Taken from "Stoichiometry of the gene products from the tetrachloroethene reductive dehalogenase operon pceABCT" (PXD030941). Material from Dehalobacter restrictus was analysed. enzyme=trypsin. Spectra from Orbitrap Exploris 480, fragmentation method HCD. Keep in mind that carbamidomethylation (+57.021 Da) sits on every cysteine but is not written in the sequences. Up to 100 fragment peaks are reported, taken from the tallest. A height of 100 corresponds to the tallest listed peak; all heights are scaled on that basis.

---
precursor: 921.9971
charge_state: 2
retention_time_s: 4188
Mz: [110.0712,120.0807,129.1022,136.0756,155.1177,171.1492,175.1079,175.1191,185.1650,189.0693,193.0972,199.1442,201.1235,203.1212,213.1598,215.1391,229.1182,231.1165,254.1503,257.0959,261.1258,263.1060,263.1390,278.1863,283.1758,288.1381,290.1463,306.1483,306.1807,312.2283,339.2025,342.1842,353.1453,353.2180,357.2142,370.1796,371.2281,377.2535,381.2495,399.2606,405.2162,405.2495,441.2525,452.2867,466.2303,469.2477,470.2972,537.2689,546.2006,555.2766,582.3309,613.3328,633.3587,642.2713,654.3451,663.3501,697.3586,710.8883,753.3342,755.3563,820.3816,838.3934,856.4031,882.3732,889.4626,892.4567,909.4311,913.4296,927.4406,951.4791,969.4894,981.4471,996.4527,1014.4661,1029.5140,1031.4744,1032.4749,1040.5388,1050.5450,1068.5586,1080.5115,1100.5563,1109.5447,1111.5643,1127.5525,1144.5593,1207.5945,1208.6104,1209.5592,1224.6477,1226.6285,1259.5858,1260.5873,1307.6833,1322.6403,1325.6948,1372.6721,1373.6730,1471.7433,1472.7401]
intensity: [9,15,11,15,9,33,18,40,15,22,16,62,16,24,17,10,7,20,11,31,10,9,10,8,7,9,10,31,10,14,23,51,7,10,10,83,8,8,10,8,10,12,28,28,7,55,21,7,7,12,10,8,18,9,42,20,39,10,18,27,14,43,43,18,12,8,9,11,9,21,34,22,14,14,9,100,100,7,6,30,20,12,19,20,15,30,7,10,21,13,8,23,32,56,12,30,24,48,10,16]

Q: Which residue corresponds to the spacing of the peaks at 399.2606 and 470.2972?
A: Observed 71.0366, residue mass 71.0371, matched to alanine (A).

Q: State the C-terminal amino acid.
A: V (valine).

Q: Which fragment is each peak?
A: 199.1442 = b2 | 1307.6833 = b13-H2O | 654.3451 = b13-H2O 2+ | 171.1492 = a2 | 306.1483 = y3 | 1325.6948 = b13 | 452.2867 = b5-H2O | 470.2972 = b5 | 1111.5643 = b11 | 663.3501 = b13 2+ | 175.1079 = y2 | 312.2283 = b3 | 1224.6477 = b12 | 381.2495 = b4-H2O | 710.8883 = b14-H2O 2+ | 405.2162 = y4 | 288.1381 = y3-H2O | 642.2713 = int. PGKDED | 399.2606 = b4 | 371.2281 = int. VISA | 283.1758 = int. PGK

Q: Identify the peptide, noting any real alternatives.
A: VVISAPGKDEDLTIVMGV (very high, 99%)